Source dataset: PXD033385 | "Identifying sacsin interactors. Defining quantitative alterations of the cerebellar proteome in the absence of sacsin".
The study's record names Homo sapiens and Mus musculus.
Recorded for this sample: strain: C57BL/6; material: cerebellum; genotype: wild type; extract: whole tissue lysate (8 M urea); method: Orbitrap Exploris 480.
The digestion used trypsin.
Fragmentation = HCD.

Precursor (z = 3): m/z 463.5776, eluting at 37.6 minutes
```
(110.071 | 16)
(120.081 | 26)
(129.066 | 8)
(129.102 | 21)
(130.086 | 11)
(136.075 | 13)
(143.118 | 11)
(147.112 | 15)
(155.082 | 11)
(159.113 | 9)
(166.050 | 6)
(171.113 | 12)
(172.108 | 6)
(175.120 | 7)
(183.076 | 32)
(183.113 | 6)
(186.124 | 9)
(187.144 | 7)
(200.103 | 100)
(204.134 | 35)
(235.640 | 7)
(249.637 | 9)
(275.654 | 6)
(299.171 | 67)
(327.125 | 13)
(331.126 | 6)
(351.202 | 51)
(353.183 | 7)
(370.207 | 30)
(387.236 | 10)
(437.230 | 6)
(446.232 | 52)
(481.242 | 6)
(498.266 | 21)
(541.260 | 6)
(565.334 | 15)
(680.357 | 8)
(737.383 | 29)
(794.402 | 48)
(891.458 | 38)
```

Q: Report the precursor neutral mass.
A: With 1.00728 as the proton mass, (m/z − 1.00728) × 3 = 1387.711 Da.

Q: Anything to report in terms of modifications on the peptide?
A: The answer is no.

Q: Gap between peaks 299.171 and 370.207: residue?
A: Spacing 71.036 -> alanine (A), residue mass 71.037.

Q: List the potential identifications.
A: AQVAQPGGDTIFGK (very strong)

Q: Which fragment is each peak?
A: 147.11 -> y1 | 204.13 -> y2 | 351.20 -> y3 | 565.33 -> y5 | 680.36 -> y6 | 737.38 -> y7 | 794.40 -> y8 | 891.46 -> y9 | 446.23 -> y9(2+) | 200.10 -> b2 | 299.17 -> b3 | 370.21 -> b4 | 498.27 -> b5 | 129.10 -> y1-18 | 130.09 -> y1-17 | 186.12 -> y2-18 | 437.23 -> y9-18(2+) | 183.08 -> b2-17 | 353.18 -> b4-17 | 481.24 -> b5-17 | 172.11 -> a2 | 143.12 -> VA-28 internal | 155.08 -> PG internal | 171.11 -> VA internal | 331.13 -> GGDT internal | 541.26 -> PGGDTI internal | 120.08 -> Imm-F